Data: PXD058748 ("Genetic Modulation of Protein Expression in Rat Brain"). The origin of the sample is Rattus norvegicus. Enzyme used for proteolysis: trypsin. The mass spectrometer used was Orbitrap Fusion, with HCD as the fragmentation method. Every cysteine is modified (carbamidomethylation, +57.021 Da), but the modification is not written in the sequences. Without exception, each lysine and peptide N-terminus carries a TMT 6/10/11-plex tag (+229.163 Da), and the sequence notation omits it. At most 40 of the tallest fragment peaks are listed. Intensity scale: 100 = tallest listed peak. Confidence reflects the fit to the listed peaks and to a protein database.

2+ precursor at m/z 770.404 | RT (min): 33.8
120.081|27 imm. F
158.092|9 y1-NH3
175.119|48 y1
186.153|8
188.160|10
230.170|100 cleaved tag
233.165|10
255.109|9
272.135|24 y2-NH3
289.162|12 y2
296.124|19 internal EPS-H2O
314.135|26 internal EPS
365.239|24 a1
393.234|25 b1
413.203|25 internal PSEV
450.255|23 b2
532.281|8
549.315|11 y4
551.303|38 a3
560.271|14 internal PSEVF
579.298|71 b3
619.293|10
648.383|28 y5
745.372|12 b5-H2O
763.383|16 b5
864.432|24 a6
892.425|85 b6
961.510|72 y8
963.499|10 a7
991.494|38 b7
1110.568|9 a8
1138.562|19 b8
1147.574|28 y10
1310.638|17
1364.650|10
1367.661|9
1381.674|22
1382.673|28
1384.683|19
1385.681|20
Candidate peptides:
  YGEPSEVFINR (very strong)
Mods: only the fixed ones; Chemical formula: C67[13C]4H107N16[15N]O21; Calculated monoisotopic mass: 1538.7932 Da; Share of listed intensity explained: 82%; Bond coverage: 9 of 10; Protein match: Paraspeckle component 1 (Pspc1, Q4KLH4); Position in protein: 104-114; Taxon: Rattus norvegicus; Neutral mass: 1538.793 Da; Residues whose order the peaks leave open: P4-S5